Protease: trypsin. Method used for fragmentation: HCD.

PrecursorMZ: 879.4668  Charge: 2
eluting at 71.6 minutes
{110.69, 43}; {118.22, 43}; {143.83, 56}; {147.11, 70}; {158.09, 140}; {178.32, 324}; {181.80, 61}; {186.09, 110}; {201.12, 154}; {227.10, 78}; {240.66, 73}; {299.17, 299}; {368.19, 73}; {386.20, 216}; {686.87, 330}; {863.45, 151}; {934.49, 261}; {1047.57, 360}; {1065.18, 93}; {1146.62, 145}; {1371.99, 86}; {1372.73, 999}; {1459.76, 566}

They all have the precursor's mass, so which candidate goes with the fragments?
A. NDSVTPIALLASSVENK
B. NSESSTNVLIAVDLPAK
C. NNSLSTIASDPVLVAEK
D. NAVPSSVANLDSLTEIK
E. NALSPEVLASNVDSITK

Best fit: E

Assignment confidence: 0.99
Fragment matches: 147.11 [y_1]; 158.09 [a_2]; 186.09 [b_2]; 201.12 [int(LS)]; 227.10 [int(PE)]; 299.17 [b_3]; 368.19 [b_4-H2O]; 386.20 [b_4]; 686.87 [y_13²⁺]; 863.45 [y_8]; 934.49 [y_9]; 1047.57 [y_10]; 1146.62 [y_11]; 1372.73 [y_13]; 1459.76 [y_14]